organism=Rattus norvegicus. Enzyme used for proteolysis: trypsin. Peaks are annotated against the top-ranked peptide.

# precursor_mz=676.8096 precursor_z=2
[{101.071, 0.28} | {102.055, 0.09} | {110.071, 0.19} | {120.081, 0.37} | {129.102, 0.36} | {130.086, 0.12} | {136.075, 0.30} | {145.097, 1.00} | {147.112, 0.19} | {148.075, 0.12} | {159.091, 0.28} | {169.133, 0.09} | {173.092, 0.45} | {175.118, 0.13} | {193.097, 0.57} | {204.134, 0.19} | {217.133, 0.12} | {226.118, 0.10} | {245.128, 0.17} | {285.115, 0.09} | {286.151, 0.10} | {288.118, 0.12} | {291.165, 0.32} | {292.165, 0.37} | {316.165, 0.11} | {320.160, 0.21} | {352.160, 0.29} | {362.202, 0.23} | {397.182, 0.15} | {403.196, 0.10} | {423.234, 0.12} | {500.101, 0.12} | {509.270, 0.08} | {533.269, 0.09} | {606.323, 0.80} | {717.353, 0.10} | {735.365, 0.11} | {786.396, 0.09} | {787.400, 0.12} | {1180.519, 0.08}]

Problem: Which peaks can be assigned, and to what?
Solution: 147.112: y1 +K, 204.134: y2 +G, 291.165: y3 +S, 362.202: y4 +A, 509.270: y5 +F, 606.323: y6 +P, 735.365: y7 +E, 1180.519: y11, 173.092: b2 +TA, 288.118: b3 +D, 129.102: y1-H2O, 130.086: y1-NH3, 717.353: y7-H2O, 145.097: a2, 217.133: internal-PF-CO, 245.128: internal-PF, 316.165: internal-PFA, 403.196: internal-PFAS, 102.055: Imm-E, 120.081: Imm-F, 159.091: Imm-W

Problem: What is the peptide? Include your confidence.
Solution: TADGSWEPFASGK
Match confidence: confident

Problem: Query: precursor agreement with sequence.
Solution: Computed m/z 676.8095, giving +0.1 ppm error.

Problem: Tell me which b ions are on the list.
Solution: b2 and b3.

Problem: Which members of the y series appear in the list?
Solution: y1, y2, y3, y4, y5, y6, y7 and y11.

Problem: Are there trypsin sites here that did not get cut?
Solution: Zero missed sites.